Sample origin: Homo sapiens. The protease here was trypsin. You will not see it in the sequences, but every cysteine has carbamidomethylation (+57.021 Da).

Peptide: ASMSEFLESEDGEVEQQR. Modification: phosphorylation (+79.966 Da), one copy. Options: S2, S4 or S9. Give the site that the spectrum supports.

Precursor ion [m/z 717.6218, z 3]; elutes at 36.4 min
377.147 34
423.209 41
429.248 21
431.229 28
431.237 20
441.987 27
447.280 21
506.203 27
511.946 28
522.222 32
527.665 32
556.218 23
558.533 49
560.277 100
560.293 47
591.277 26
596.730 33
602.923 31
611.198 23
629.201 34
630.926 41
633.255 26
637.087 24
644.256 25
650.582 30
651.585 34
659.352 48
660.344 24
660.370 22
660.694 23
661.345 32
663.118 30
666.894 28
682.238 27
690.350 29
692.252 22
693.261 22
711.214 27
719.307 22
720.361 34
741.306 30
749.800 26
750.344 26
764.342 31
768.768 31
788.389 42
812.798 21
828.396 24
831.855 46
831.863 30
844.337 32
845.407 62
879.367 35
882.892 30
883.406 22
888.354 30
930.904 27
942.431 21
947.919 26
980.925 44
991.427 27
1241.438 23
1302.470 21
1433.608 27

The observation of b4 at 377.147, y11²⁺ at 693.261 and y12²⁺ at 749.800 is consistent with S9 and inconsistent with S4. Checked against b4 at 377.147, y11²⁺ at 693.261 and y12²⁺ at 749.800: S9 fits, no fit for S2. S9 is the modified position, so the peptide reads ASMSEFLES[Phospho]EDGEVEQQR.

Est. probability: 98%
Assignments: b4 (377.147) | y7²⁺ (423.209) | y3 (431.237) | y4 (560.277) | y5 (659.352) | y11²⁺ (693.261) | y12-NH3²⁺ (741.306) | y12²⁺ (749.800) | y6 (788.389) | y7-NH3 (828.396) | y7 (845.407) | y8-H2O (942.431) | y16-H3PO4²⁺ (947.919) | y17-H3PO4²⁺ (991.427)